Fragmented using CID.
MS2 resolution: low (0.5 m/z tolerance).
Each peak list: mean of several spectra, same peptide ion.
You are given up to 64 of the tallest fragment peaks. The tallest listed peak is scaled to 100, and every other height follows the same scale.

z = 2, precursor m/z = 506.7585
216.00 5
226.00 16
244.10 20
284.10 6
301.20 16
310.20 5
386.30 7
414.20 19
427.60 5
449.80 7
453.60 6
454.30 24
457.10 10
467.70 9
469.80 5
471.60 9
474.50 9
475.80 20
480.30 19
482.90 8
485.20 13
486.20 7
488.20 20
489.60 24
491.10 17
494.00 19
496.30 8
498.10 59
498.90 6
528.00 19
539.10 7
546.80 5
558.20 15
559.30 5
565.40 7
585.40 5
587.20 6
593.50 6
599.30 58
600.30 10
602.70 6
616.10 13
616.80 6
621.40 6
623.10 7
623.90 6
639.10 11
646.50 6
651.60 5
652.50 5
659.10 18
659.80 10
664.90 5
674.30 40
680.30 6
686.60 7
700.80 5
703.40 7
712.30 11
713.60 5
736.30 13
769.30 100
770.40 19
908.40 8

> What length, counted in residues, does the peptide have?
Length: 9 residues.

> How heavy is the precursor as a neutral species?
1011.502 Da [(m/z − 1.00728) × 2].

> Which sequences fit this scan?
{"NEGLAAFYK": 0.99}

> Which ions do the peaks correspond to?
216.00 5 a2
226.00 16 b2-H2O
244.10 20 b2
284.10 6 b3-NH3
301.20 16 b3
310.20 5 y2
386.30 7 unknown
414.20 19 b4
427.60 5 unknown
449.80 7 y8^2+
453.60 6 unknown
454.30 24 unknown
457.10 10 y3
467.70 9 unknown
469.80 5 unknown
471.60 9 unknown
474.50 9 unknown
475.80 20 unknown
480.30 19 unknown
482.90 8 unknown
485.20 13 b5
486.20 7 unknown
488.20 20 unknown
489.60 24 unknown
491.10 17 unknown
494.00 19 unknown
496.30 8 unknown
498.10 59 parent-H2O^2+
498.90 6 unknown
528.00 19 unknown
539.10 7 unknown
546.80 5 unknown
558.20 15 unknown
559.30 5 unknown
565.40 7 unknown
585.40 5 unknown
587.20 6 unknown
593.50 6 unknown
599.30 58 y5
600.30 10 y5 isotope
602.70 6 unknown
616.10 13 unknown
616.80 6 unknown
621.40 6 unknown
623.10 7 unknown
623.90 6 unknown
639.10 11 unknown
646.50 6 unknown
651.60 5 unknown
652.50 5 unknown
659.10 18 unknown
659.80 10 unknown
664.90 5 unknown
674.30 40 unknown
680.30 6 unknown
686.60 7 unknown
700.80 5 unknown
703.40 7 b7
712.30 11 y6
713.60 5 unknown
736.30 13 unknown
769.30 100 y7
770.40 19 y7 isotope
908.40 8 unknown

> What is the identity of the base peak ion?
The signal at m/z 769.30 corresponds to y7, namely the last 7 residues (GLAAFYK), charge 1+.